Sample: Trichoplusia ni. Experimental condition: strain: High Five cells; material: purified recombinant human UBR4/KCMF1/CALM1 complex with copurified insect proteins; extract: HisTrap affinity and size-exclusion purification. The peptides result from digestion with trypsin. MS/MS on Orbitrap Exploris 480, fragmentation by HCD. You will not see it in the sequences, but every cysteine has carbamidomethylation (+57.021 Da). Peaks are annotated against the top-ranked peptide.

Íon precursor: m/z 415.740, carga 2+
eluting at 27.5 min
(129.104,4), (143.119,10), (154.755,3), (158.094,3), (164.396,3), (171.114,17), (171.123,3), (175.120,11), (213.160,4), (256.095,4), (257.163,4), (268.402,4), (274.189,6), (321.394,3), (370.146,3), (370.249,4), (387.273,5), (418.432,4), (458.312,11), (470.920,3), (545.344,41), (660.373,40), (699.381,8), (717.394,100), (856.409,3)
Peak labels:
717.394  y7
545.344  y5
660.373  y6
171.114  b2
175.120  y1
458.312  y4
143.119  a2
699.381  y7-18
274.189  y2
387.273  y3
257.163  y2-17
213.160  internal-LV
370.249  y3-17
158.094  y1-17
Match: LGDSALVR [0.99]
Chemical formula: C35H63N11O12
Calculated mass: 829.4658 Da
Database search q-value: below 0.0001
Source protein: DNA damage-binding protein 1 (LOC113492460, A0A7E5VBV3)
Residues: 329-336
Neutral mass: 829.465 Da
Order taken from the database: none